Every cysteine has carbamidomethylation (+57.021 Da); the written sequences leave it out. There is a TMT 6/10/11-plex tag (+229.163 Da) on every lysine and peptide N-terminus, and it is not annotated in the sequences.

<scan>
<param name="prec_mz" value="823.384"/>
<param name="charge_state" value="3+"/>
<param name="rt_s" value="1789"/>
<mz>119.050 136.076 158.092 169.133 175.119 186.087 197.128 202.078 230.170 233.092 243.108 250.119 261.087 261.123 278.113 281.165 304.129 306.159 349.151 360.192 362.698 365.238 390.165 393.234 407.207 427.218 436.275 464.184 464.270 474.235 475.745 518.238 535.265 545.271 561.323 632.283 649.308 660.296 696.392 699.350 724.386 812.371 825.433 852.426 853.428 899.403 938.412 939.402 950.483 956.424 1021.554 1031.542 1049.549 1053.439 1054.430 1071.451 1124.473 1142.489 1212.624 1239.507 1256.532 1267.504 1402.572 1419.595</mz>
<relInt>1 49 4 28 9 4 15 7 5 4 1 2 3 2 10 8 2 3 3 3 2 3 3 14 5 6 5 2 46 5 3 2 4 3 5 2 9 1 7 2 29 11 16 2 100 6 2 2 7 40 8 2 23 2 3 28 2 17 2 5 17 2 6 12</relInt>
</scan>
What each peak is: b5 = 853.428, Imm-Y = 136.076, b2 = 464.270, y8 = 956.424, b4 = 724.386, PV-CO internal = 169.133, y9 = 1071.451, b7 = 1049.549, y11 = 1256.532, y10 = 1142.489, a5 = 825.433, PV internal = 197.128, b1 = 393.234, y12 = 1419.595, y6 = 812.371, YN internal = 278.113, y1 = 175.119, y5 = 649.308, a7 = 1021.554, b6 = 950.483, a4 = 696.392, y7 = 899.403, y12-NH3 = 1402.572, y3 = 407.207, cleaved tag = 230.170, a2 = 436.275, b3 = 561.323, PVYN internal = 474.235, y11-NH3 = 1239.507, y4 = 535.265, y1-NH3 = 158.092, NA internal = 186.087, y2 = 306.159, a1 = 365.238, PYE internal = 390.165, YNA internal = 349.151, PVY internal = 360.192, y9-NH3 = 1054.430, PVYNA internal = 545.271, y8-NH3 = 939.402, y5-NH3 = 632.283, y9-H2O = 1053.439, y8-H2O = 938.412, YN-CO internal = 250.119, y10-H2O = 1124.473, b7-H2O = 1031.542, PY internal = 261.123, y4-NH3 = 518.238, NQ internal = 243.108, PVYNAD internal = 660.296
Candidate peptides:
#1 YAPYEPVYNADGSYNQTMR - 0.99
Formula: C107[13C]4H159N26[15N]O35S | Matched intensity: 93% | Cleavages seen: 18 of 18 | Protein match: SusC/RagA family TonB-linked outer membrane protein (EU348_04210, A0A411DJ50) | Neutral mass: 2467.130 Da | Residues whose order the peaks leave open: none

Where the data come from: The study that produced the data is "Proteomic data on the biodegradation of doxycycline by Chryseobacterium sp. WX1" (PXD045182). The sample was sourced from Chryseobacterium sp. P567. Sample details: strain: WX1; material: cells; time: 24 h; medium: doxycycline degradation medium. The digestion used trypsin. Instrument and fragmentation method: Orbitrap Exploris 480, HCD.